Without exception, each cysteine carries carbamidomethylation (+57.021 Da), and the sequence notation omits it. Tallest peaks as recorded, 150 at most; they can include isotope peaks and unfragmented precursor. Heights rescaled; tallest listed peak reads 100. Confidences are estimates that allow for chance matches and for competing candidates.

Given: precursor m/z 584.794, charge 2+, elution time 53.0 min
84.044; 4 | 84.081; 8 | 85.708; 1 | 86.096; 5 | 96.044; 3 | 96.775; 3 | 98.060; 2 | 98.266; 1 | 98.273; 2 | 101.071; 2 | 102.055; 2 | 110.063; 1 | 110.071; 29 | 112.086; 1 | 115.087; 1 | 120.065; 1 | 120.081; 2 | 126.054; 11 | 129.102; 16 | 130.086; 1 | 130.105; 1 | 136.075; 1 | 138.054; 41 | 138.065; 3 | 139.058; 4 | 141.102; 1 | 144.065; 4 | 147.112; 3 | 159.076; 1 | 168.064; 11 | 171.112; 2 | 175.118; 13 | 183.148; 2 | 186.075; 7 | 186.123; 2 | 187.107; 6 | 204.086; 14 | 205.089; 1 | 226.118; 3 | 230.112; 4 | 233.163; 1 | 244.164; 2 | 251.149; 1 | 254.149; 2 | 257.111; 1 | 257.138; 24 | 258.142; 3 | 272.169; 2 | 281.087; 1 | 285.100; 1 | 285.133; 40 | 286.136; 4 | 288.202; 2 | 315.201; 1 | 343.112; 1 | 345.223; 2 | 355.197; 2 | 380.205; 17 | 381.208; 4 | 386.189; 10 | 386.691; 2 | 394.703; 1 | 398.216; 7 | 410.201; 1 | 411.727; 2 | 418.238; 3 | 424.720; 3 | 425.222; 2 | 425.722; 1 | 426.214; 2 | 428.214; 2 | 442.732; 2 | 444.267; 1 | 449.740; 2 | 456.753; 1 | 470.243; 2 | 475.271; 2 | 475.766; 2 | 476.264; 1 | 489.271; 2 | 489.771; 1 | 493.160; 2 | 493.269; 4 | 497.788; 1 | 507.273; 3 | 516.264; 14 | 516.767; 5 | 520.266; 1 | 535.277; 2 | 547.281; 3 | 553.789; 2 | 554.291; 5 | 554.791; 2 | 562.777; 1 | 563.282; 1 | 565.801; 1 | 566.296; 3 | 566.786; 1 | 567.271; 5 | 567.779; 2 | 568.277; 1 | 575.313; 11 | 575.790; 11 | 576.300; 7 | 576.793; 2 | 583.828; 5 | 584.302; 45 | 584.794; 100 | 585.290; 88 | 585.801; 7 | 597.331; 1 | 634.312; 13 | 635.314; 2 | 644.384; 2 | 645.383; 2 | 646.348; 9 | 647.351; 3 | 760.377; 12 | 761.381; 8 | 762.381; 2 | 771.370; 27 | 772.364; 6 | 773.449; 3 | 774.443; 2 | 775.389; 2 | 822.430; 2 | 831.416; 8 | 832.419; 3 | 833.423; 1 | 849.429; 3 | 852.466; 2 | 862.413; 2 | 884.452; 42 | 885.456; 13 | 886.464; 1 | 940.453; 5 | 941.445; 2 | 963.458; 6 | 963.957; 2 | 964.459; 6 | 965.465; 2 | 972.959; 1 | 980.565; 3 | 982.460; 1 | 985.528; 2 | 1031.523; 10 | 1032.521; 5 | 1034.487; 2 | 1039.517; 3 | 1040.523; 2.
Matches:
1) HFLHSEATAR (0.99)
Elemental formula: C51H77N17O15
Theoretical neutral mass: 1167.5785 Da
Share of listed intensity explained: 45%
Precursor neutral mass: 1167.573 Da
Peaks accounted for:
- 84.044: E-H2O immonium
- 86.096: L/I immonium
- 102.055: E immonium
- 110.071: H immonium
- 112.086: R-NH3 immonium
- 120.081: F immonium
- 175.118: y1
- 251.149: int(LH)
- 257.138: a2
- 258.142: a2 isotope
- 285.133: b2
- 286.136: b2 isotope
- 380.205: b3-H2O
- 381.208: b3-H2O isotope
- 386.189: y7²⁺
- 386.691: y7²⁺ isotope
- 398.216: b3
- 418.238: y4
- 442.732: y8²⁺
- 516.264: y9²⁺
- 516.767: y9²⁺ isotope
- 535.277: b4
- 547.281: y5
- 575.790: p-H2O²⁺
- 584.794: p²⁺
- 634.312: y6
- 635.314: y6 isotope
- 771.370: y7
- 884.452: y8
- 885.456: y8 isotope
- 886.464: y8 2nd isotope
- 1031.523: y9
- 1032.521: y9 isotope

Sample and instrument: Proteolysis was carried out with trypsin. Spectra from Q Exactive, fragmentation method HCD.